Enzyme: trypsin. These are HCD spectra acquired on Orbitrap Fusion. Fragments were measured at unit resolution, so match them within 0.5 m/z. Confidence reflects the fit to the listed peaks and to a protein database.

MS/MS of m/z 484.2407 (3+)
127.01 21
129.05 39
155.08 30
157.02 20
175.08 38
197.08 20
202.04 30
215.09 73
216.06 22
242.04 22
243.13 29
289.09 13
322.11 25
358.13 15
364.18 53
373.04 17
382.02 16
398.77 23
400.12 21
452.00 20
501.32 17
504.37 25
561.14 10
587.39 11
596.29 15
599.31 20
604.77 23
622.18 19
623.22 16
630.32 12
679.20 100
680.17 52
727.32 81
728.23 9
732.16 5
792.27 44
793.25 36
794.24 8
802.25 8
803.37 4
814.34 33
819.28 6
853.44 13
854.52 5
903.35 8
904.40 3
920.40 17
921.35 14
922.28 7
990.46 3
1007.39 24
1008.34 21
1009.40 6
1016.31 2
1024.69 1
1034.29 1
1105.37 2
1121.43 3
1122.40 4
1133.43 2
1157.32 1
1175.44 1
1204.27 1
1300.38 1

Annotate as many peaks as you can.
m/z 175.08: y(1)
m/z 322.11: y(2)
m/z 622.18: y(4)
m/z 679.20: y(5)
m/z 792.27: y(6)
m/z 920.40: y(7)
m/z 1007.39: y(8)
m/z 504.37: y(8)^2+
m/z 1121.43: y(9)
m/z 561.14: y(9)^2+
m/z 604.77: y(10)^2+
m/z 157.02: y(1)-H2O
m/z 903.35: y(7)-NH3
m/z 990.46: y(8)-NH3
m/z 215.09: a(2)
m/z 243.13: b(2) or y(3)^2+
m/z 680.17: y(5) 13C
m/z 904.40: y(7)-NH3 13C

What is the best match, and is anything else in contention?
LESNSQIGHYFR
Confidence: 0.99